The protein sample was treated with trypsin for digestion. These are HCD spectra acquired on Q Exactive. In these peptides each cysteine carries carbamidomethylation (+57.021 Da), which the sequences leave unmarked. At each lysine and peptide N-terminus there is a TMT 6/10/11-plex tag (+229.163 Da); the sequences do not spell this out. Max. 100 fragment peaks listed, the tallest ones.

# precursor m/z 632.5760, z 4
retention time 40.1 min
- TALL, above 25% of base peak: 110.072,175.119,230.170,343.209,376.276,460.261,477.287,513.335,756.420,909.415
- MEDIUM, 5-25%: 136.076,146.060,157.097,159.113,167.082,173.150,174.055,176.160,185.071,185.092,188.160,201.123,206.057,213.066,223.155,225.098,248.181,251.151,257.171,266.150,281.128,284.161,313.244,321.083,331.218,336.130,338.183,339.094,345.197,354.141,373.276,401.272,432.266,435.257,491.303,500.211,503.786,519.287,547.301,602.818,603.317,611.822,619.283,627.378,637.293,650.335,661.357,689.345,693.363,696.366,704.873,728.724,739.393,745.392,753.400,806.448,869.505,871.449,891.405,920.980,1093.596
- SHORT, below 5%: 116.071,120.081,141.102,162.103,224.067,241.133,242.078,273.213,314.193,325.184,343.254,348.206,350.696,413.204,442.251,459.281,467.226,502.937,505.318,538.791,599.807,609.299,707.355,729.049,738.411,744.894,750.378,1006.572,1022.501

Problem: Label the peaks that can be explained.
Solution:
| m/z | ion |
|---|---|
| 376.276 | y1 +K |
| 513.335 | y2 +H |
| 257.171 | y2^2 |
| 627.378 | y3 +N |
| 314.193 | y3^2 |
| 756.420 | y4 +E |
| 869.505 | y5 +L |
| 435.257 | y5^2 |
| 1006.572 | y6 +H |
| 503.786 | y6^2 |
| 1093.596 | y7 +S |
| 547.301 | y7^2 |
| 611.822 | y8^2 +E |
| 661.357 | y9^2 +V |
| 704.873 | y10^2 +S |
| 753.400 | y11^2 +P |
| 331.218 | b1 +T |
| 460.261 | b2 +E |
| 650.335 | b3 +W[Trp->Kynurenin] |
| 707.355 | b4 +G |
| 909.415 | b6 +SD |
| 1022.501 | b7 +L |
| 738.411 | y4-H2O |
| 739.393 | y4-NH3 |
| 538.791 | y7-NH3^2 |
| 602.818 | y8-H2O^2 |
| 696.366 | y10-NH3^2 |
| 442.251 | b2-H2O |
| 689.345 | b4-H2O |
| 891.405 | b6-H2O |
| 432.266 | a2 |
| 157.097 | PS-CO internal |
| 167.082 | PS-H2O internal |
| 185.092 | PS internal |
| 223.155 | HL-CO internal |
| 225.098 | SH internal |
| 251.151 | HL internal |
| 266.150 | PSV-H2O internal |
| 284.161 | PSV internal |
| 336.130 | ESH-H2O internal |
| 338.183 | SHL internal |
| 354.141 | ESH internal |
| 413.204 | SDLP internal |
| 467.226 | ESHL internal |
| 637.293 | PSVESH internal |
| 110.072 | immonium H |
| 230.170 | intact tag |
| 603.317 | y8-H2O^2+i |

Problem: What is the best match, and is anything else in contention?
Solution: TEW[Trp->Kynurenin]GSDLPSVESHLENHK
Assignment confidence: 90%
Next best: none in contention